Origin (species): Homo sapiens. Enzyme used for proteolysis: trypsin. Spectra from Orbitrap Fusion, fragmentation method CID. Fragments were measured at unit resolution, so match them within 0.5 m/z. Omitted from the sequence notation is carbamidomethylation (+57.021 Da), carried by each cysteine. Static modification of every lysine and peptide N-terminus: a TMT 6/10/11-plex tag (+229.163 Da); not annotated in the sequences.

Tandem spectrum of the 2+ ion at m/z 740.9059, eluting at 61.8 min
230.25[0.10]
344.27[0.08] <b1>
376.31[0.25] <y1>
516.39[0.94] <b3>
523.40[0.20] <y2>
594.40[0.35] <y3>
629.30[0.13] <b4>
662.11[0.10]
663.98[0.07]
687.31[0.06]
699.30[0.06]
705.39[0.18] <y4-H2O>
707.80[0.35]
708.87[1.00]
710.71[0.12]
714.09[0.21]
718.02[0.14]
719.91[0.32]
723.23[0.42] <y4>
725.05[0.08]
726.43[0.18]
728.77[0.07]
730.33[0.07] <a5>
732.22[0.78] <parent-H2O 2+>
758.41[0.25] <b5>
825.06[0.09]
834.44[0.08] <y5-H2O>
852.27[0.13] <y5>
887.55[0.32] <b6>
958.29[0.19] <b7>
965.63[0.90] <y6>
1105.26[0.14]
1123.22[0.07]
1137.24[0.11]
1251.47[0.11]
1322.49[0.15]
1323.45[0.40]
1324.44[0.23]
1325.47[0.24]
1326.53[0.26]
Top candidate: NGDLEEAFK - 0.99
Mods: only the fixed ones
Elemental formula: C60[13C]8H107N13[15N]2O21
Monoisotopic mass: 1479.7975 Da
Precursor error: -0.2 ppm
Bond coverage: 7 of 8
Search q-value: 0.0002
Precursor neutral mass: 1479.797 Da
Order taken from the database: G2-D3